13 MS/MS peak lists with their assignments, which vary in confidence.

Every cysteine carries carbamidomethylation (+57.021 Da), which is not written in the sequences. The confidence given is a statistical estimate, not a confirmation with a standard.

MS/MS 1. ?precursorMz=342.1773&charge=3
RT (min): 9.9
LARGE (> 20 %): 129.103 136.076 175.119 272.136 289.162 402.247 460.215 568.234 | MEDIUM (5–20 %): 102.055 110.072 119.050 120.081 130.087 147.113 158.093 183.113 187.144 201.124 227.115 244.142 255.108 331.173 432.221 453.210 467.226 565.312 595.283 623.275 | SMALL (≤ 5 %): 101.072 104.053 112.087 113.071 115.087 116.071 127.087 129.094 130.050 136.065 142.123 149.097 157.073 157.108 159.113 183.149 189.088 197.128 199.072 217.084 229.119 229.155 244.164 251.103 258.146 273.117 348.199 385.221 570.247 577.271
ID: SRSEYLNR (very high)
PTMs: none
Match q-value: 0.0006
From protein: 28S rRNA (cytosine(4447)-C(5))-methyltransferase (NOP2, P46087)
Observed mass: 1023.510 Da
Assigned peaks: [(102.055, "imm. E"), (112.087, "imm. R-NH3"), (136.076, "imm. Y"), (157.108, "y1-H2O"), (158.093, "y1-NH3"), (175.119, "y1"), (189.088, "int SE-CO"), (199.072, "int SE-H2O"), (217.084, "int SE"), (227.115, "b2-NH3"), (244.142, "b2"), (272.136, "y2-NH3"), (289.162, "y2"), (331.173, "b3"), (385.221, "y3-NH3"), (402.247, "y3"), (432.221, "a4"), (460.215, "b4"), (565.312, "y4"), (595.283, "a5"), (623.275, "b5")]

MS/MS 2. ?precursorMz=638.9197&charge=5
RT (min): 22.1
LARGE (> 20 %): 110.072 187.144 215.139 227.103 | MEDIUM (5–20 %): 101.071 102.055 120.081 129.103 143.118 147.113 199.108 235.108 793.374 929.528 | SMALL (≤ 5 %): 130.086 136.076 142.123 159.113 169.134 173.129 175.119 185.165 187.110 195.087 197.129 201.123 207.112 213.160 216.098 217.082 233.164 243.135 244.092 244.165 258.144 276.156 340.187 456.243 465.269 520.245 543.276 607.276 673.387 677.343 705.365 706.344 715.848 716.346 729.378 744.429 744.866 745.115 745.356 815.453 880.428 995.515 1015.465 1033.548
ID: TIPELSVRPSELEDGHTALNTHSVSPM(ox)EK (high)
PTMs: oxidation on M27
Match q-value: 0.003
From protein: Protein RRP5 homolog (PDCD11, Q14690)
Observed mass: 3189.562 Da
Assigned peaks: [(102.055, "imm. E"), (110.072, "imm. H"), (129.103, "y1-H2O"), (130.086, "y1-NH3"), (147.113, "y1"), (173.129, "int LS-CO"), (187.144, "a2"), (195.087, "int GH"), (197.129, "b2-H2O"), (199.108, "int PE-CO"), (201.123, "int LS"), (215.139, "b2"), (216.098, "int NT"), (217.082, "int SE"), (227.103, "int PE"), (243.135, "int EL"), (258.144, "y2-H2O"), (276.156, "y2"), (340.187, "int IPE"), (456.243, "y4-CH4SO"), (520.245, "y4"), (543.276, "y5-CH4SO"), (607.276, "y5"), (706.344, "y6"), (715.848, "y13 2+"), (716.346, "y13 2+ M+1"), (729.378, "y7-CH4SO"), (793.374, "y7")]

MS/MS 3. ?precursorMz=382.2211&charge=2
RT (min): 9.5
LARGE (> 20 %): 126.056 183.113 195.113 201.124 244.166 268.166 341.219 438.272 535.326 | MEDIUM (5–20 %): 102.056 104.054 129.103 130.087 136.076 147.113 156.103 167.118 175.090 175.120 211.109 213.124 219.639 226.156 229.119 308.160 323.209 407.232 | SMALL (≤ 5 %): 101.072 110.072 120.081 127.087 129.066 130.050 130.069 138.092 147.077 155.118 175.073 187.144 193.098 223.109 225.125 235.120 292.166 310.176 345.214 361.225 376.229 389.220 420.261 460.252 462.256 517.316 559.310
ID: EVPPPPK (very high)
PTMs: none
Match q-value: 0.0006
Observed mass: 762.428 Da
Assigned peaks: [(102.056, "a1"), (129.103, "y1-H2O"), (130.087, "y1-NH3"), (147.113, "y1"), (167.118, "int PP-CO"), (195.113, "int PP"), (201.124, "a2"), (211.109, "b2-H2O"), (219.639, "y4 2+"), (226.156, "y2-H2O"), (229.119, "b2"), (244.166, "y2"), (268.166, "y5 2+"), (292.166, "int PPP"), (308.160, "b3-H2O"), (323.209, "y3-H2O"), (341.219, "y3"), (389.220, "int PPPP"), (420.261, "y4-H2O"), (438.272, "y4"), (535.326, "y5")]

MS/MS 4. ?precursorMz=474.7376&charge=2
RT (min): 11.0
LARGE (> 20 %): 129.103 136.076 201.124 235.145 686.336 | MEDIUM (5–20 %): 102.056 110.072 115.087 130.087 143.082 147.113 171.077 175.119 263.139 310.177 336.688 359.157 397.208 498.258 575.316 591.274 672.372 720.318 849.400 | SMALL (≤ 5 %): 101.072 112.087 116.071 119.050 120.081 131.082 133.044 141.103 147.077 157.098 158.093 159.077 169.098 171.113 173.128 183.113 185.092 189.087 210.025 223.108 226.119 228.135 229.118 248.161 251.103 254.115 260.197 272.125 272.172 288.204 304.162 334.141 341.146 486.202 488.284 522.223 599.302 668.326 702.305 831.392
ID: VYSTTSYK (very high)
PTMs: none
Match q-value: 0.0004
From protein: U3 small nucleolar RNA-associated protein 15 homolog (UTP15, Q8TED0)
Observed mass: 947.461 Da
Assigned peaks: [(129.103, "y1-H2O"), (130.087, "y1-NH3"), (136.076, "imm. Y"), (147.113, "y1"), (171.077, "int ST-H2O"), (189.087, "int ST"), (223.108, "int YS-CO"), (235.145, "a2"), (251.103, "int YS"), (263.139, "b2"), (310.177, "y2"), (397.208, "y3"), (498.258, "y4"), (599.302, "y5"), (668.326, "y6-H2O"), (686.336, "y6"), (831.392, "y7-H2O"), (849.400, "y7")]

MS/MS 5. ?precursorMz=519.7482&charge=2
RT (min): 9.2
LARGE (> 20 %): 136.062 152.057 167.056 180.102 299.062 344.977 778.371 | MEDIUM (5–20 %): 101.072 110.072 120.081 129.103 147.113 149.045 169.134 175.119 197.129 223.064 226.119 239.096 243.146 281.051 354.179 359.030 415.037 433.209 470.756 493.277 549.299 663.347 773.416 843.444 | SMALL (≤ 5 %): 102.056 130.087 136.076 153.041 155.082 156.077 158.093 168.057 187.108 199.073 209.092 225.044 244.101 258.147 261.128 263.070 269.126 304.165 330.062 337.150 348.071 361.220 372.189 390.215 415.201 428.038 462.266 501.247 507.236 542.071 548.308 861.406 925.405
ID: LM(ox)DNSTSVR (high)
PTMs: oxidation on M2
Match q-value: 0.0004
From protein: Nipped-B-like protein (NIPBL, Q6KC79)
Observed mass: 1037.482 Da
Assigned peaks: [(158.093, "y1-NH3"), (175.119, "y1"), (197.129, "b2-CH4SO"), (261.128, "b2"), (361.220, "y3"), (462.266, "y4"), (549.299, "y5"), (663.347, "y6"), (778.371, "y7"), (861.406, "y8-CH4SO"), (925.405, "y8")]

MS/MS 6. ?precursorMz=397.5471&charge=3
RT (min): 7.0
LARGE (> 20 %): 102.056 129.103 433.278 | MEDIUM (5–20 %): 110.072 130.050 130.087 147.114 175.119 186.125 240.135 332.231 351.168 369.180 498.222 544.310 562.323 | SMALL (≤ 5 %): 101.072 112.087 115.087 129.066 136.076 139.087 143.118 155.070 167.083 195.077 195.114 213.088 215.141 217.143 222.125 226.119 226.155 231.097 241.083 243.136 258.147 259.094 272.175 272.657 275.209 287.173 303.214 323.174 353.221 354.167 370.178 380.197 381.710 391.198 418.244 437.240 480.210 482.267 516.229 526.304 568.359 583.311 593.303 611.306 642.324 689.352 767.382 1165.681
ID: EKEELETGKK (very high)
PTMs: none
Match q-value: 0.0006
From protein: Eukaryotic translation initiation factor 5B (EIF5B, O60841)
Observed mass: 1189.619 Da
Assigned peaks: [(102.056, "a1"), (129.103, "y1-H2O"), (130.087, "y1-NH3"), (147.114, "y1"), (217.143, "y4 2+"), (240.135, "b2-H2O"), (258.147, "b2"), (272.657, "y5-H2O 2+"), (275.209, "y2"), (287.173, "int TGK"), (332.231, "y3"), (369.180, "b3-H2O"), (433.278, "y4"), (498.222, "b4-H2O"), (516.229, "b4"), (544.310, "y5-H2O"), (562.323, "y5"), (611.306, "b5-H2O")]

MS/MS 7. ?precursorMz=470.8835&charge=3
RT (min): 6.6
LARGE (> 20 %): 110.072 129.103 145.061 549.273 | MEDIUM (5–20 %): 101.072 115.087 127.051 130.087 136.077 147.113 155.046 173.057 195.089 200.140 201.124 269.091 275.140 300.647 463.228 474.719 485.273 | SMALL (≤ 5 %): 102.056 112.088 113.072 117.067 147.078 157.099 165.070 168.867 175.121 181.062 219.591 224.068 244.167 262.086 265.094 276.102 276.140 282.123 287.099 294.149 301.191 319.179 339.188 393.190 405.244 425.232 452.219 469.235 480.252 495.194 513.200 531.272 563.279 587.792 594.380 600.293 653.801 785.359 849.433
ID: DGNM(ox)QTAKPSAM(ox)K (very high)
PTMs: oxidation on M4 and oxidation on M12
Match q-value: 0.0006
From protein: DNA ligase 3 (LIG3, P49916)
Observed mass: 1409.629 Da
Assigned peaks: [(101.072, "imm. Q"), (129.103, "y1-H2O"), (130.087, "y1-NH3"), (145.061, "a2"), (147.113, "y1"), (155.046, "b2-H2O"), (173.057, "b2"), (269.091, "b3-H2O"), (275.140, "y5 2+"), (276.140, "y2-H2O"), (287.099, "b3"), (294.149, "y2"), (301.191, "y3-CH4SO"), (339.188, "y6 2+"), (425.232, "y8 2+"), (452.219, "y4"), (480.252, "y9-H2O 2+"), (485.273, "y5-CH4SO"), (549.273, "y5")]

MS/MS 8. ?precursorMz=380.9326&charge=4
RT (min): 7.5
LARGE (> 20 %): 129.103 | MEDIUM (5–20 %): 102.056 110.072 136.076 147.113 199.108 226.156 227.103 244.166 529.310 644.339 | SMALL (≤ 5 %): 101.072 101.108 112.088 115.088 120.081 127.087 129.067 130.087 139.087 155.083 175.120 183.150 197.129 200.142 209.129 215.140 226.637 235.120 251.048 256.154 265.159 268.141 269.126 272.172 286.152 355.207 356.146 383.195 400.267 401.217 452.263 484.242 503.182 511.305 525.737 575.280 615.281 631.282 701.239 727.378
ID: VKPEEM(ox)M(ox)DERPK (high)
PTMs: oxidation on M6 and oxidation on M7
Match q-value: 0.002
From protein: Apoptotic chromatin condensation inducer in the nucleus (ACIN1, Q9UKV3)
Observed mass: 1519.701 Da
Assigned peaks: [(101.108, "imm. K"), (102.056, "imm. E"), (112.088, "imm. R-NH3"), (129.103, "y1-H2O"), (130.087, "y1-NH3"), (147.113, "y1"), (226.156, "y2-H2O"), (244.166, "y2"), (256.154, "y4-H2O 2+"), (265.159, "y4 2+"), (400.267, "y3"), (511.305, "y4-H2O"), (529.310, "y4"), (644.339, "y5"), (727.378, "y6-CH4SO")]

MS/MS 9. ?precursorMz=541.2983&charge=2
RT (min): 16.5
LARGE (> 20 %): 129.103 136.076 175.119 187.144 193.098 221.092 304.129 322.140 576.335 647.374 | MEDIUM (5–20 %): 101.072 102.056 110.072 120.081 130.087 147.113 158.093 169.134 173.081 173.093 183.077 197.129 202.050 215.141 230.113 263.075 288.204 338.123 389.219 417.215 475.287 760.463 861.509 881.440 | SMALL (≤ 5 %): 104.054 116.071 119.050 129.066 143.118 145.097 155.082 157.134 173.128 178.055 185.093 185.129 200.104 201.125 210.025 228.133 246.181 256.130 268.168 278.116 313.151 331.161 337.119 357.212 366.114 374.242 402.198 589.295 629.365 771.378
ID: GYTLATTQVK (very high)
PTMs: none
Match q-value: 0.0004
From protein: Helicase SRCAP (SRCAP, Q6ZRS2)
Observed mass: 1080.582 Da
Assigned peaks: [(101.072, "imm. Q"), (129.103, "y1-H2O"), (130.087, "y1-NH3"), (136.076, "imm. Y"), (145.097, "int AT-CO"), (147.113, "y1"), (155.082, "int AT-H2O"), (157.134, "int LA-CO"), (173.093, "int AT"), (185.129, "int LA"), (187.144, "int TL-CO"), (193.098, "a2"), (197.129, "int TL-H2O"), (215.141, "int TL"), (221.092, "b2"), (228.133, "int QV"), (230.113, "int TQ"), (246.181, "y2"), (304.129, "b3-H2O"), (313.151, "int TTQ-H2O"), (322.140, "b3"), (331.161, "int TTQ"), (357.212, "y3-NH3"), (374.242, "y3"), (402.198, "int ATTQ"), (417.215, "b4-H2O"), (475.287, "y4"), (576.335, "y5"), (589.295, "b6-H2O"), (629.365, "y6-H2O"), (647.374, "y6"), (760.463, "y7"), (861.509, "y8")]

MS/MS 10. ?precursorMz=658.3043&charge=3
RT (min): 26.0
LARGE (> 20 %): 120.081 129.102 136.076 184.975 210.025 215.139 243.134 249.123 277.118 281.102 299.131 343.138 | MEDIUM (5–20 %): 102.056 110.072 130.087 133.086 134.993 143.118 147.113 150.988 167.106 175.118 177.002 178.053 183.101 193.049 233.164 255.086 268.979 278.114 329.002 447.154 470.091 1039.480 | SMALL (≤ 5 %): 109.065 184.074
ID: none found
Observed mass: 1971.891 Da

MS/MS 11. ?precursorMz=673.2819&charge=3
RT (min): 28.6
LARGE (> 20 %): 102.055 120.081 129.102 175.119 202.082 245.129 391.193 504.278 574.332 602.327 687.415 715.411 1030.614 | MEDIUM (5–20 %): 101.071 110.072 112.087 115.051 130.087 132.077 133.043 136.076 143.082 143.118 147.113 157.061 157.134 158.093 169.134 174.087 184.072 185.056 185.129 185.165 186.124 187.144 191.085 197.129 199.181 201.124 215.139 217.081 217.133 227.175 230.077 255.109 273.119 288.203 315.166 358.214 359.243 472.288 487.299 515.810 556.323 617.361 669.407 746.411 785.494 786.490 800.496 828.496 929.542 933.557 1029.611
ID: unidentified
Observed mass: 2016.824 Da

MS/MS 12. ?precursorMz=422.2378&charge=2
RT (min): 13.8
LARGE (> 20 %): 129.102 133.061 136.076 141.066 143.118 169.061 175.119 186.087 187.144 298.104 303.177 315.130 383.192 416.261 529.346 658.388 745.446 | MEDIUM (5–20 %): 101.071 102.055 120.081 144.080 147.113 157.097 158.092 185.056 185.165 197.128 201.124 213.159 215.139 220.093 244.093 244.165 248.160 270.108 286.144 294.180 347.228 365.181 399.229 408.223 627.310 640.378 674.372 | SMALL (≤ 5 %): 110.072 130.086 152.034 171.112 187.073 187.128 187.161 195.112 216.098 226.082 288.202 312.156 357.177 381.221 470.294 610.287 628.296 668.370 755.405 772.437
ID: ANELLQR (low); else ANELQLR (very low); else ANEILQR (very low)
Observed mass: 842.461 Da
Assigned peaks, assuming the first: [(101.071, "imm. Q"), (102.055, "imm. E"), (158.092, "a2"), (169.061, "b2-NH3"), (175.119, "y1"), (186.087, "b2"), (216.098, "int NE-CO"), (226.082, "int NE-H2O"), (244.093, "int NE"), (298.104, "b3-NH3"), (303.177, "y2"), (315.130, "b3"), (357.177, "int NEL"), (416.261, "y3"), (529.346, "y4"), (640.378, "y5-H2O"), (658.388, "y5"), (755.405, "y6-NH3"), (772.437, "y6")]

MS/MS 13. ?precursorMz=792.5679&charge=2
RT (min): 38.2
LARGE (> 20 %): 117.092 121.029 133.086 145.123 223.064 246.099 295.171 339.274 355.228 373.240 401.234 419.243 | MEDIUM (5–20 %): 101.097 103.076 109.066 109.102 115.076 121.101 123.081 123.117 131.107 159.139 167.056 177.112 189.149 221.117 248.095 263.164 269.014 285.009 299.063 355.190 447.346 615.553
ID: unassigned
Observed mass: 1583.121 Da

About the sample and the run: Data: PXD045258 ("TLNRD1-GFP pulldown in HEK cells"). Sample origin: Homo sapiens. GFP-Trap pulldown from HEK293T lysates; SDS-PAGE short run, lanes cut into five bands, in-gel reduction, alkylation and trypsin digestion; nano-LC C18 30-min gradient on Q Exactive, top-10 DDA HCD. Experimental condition: strain: HEK293T; material: cell lysate; genotype: transient expression of GFP-TLNRD1; treatment: GFP-TLNRD1 bait; medium: DMEM with 10% fetal bovine serum; extract: GFP-Trap pulldown. Digestion protease: trypsin. Fragment spectra were generated by HCD and measured on Orbitrap Fusion Lumos.